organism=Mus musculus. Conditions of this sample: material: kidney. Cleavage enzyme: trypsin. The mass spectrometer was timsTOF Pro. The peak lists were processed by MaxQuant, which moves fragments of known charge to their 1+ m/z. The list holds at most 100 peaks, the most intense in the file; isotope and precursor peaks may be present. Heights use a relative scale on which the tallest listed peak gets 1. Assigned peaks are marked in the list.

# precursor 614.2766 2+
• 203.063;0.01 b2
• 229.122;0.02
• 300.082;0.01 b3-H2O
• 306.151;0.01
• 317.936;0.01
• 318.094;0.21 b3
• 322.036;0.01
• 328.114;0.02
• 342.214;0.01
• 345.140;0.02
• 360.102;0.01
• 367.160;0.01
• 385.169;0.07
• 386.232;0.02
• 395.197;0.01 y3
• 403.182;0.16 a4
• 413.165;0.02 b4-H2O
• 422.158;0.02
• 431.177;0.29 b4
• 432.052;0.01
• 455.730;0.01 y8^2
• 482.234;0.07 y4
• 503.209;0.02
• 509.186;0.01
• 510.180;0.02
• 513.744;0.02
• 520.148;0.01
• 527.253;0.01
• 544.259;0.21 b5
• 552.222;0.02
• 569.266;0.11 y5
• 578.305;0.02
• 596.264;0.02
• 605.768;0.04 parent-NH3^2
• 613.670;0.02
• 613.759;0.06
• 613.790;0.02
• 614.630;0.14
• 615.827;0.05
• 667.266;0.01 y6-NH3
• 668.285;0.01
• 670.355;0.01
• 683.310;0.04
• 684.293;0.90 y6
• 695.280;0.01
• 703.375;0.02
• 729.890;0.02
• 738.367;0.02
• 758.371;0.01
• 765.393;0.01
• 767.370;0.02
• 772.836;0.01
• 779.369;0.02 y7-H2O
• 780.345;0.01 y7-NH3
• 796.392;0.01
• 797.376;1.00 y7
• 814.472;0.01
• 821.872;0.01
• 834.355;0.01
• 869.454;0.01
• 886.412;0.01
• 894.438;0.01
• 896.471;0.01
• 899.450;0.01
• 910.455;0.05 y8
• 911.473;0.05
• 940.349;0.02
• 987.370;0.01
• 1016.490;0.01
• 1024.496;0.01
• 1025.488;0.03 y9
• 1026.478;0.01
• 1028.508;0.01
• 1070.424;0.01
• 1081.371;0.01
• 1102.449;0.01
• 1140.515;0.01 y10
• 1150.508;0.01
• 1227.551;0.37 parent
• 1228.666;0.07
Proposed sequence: SDDIIN[+0.9840]SSGYR
Estimated confidence: 99%
Not ruled out: none in contention
Calculated mass: 1226.5415 Da
Precursor mass error: -2.3 ppm
Explained intensity: 75%
Cleavages seen: 8 of 10
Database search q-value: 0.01
Source protein: Acyl-coenzyme A synthetase ACSM2, mitochondrial (Acsm2, Q8K0L3)
Taxon: Mus musculus
Residues whose order the peaks leave open: G9-R11